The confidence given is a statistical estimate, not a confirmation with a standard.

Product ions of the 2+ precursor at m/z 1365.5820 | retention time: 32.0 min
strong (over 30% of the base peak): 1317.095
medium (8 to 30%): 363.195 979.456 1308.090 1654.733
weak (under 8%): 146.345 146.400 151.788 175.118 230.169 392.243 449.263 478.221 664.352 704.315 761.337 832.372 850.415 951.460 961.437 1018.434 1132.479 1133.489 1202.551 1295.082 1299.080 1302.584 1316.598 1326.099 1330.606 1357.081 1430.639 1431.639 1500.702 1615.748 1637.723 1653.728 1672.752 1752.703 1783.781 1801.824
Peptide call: (tmtpro)-SGGGTGEEPGS(ph)QGLNGEAGPEDSTR
Assignment confidence: 0.99
Lower-ranked matches: none close
Modifications: a TMTpro tag on the N-terminus and phosphorylation on S11; Bonds covered: 15 of 24; From protein: Protein phosphatase 1G (PPM1G, O15355); Location: 173-197; Species: Homo sapiens
Matched peaks: 175.118 y(1); 363.195 y(3); 392.243 b(1); 449.263 b(2); 478.221 y(4); 664.352 b(5); 704.315 y(6); 761.337 y(7); 832.372 y(8); 850.415 b(7); 951.460 a(8); 979.456 b(8); 1018.434 y(10); 1132.479 y(11); 1133.489 y(11) M+1; 1202.551 b(11)-98; 1302.584 y(13); 1316.598 precursor-98(2+); 1330.606 b(12)-98; 1357.081 precursor-17(2+); 1430.639 y(14); 1431.639 y(14) M+1; 1500.702 b(14)-98; 1653.728 y(17)-98; 1654.733 y(17)-98 M+1

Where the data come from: Species in the dataset: Homo sapiens and Bos taurus. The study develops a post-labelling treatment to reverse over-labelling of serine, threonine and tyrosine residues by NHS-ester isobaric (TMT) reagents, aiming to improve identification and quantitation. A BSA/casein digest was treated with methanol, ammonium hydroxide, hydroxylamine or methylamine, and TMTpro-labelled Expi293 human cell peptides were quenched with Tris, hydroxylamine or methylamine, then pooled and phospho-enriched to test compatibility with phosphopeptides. Experimental condition: strain: Expi293; material: cell line tryptic peptides; treatment: pooled quench conditions; extract: phosphopeptide enriched (Zr IMAC); pooled channels: Tris, hydroxylamine, methylamine quench. Protease for the digest: trypsin. Instrument: Orbitrap Ascend (fragmentation by HCD).